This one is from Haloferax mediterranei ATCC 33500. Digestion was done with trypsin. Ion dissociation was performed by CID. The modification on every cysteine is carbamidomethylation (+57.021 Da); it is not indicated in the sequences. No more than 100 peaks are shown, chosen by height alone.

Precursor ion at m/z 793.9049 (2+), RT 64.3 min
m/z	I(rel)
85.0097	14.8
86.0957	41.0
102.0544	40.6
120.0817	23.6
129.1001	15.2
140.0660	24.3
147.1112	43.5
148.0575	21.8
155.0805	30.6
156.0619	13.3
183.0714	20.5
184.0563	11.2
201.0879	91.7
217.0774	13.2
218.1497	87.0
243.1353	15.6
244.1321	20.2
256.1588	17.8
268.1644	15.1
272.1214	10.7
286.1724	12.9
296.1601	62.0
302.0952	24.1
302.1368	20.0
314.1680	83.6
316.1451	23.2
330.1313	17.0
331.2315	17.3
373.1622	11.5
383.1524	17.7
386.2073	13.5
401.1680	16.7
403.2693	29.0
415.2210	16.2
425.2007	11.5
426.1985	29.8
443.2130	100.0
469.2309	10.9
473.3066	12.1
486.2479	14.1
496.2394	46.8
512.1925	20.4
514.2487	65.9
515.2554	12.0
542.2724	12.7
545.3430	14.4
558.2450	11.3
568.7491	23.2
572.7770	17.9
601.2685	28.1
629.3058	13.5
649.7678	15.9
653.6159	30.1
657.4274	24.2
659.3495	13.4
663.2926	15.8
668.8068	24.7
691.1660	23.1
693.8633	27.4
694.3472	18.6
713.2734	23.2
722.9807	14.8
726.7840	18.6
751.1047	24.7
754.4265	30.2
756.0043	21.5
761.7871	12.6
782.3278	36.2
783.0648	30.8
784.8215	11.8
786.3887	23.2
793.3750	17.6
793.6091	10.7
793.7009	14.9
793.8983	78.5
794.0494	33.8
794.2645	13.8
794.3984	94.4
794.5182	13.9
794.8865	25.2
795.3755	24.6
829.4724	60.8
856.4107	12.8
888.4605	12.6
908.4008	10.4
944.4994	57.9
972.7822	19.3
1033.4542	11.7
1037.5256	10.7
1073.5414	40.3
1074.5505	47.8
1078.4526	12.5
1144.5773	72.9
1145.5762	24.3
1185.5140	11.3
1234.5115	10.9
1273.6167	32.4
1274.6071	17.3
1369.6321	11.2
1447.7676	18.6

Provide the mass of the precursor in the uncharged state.
Subtract 1.00728 from the m/z and multiply the result by 2: 1585.795 Da.

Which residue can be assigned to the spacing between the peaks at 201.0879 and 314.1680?
Subtraction gives 113.0801, which matches the residue mass of leucine or isoleucine (L/I) (113.0841).

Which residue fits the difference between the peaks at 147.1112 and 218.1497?
The residue matching the gap of 71.0385 is alanine (A), residue mass 71.0371.

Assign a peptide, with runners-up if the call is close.
EALEAEDGDLAAAIAK - 0.90

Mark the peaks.
- 147.1112: y1
- 218.1497: y2
- 331.2315: y3
- 473.3066: y5
- 657.4274: y7
- 829.4724: y9
- 944.4994: y10
- 1073.5414: y11
- 1144.5773: y12
- 1273.6167: y13
- 693.8633: y14++
- 201.0879: b2
- 314.1680: b3
- 443.2130: b4
- 514.2487: b5
- 1185.5140: b12
- 1369.6321: b14
- 129.1001: y1-H2O
- 754.4265: y8-H2O
- 296.1601: b3-H2O
- 425.2007: b4-H2O
- 496.2394: b5-H2O
- 102.0544: a1
- 286.1724: a3
- 793.8983: precursor++
- 302.0952: int. EDG
- 86.0957: Imm-L/I
- 515.2554: b5 iso1
- 794.3984: precursor++ iso1
- 1074.5505: y11 iso1
- 1145.5762: y12 iso1

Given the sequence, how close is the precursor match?
Calculated m/z: 793.8990; error: +7.4 ppm.

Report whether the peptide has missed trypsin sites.
No, none.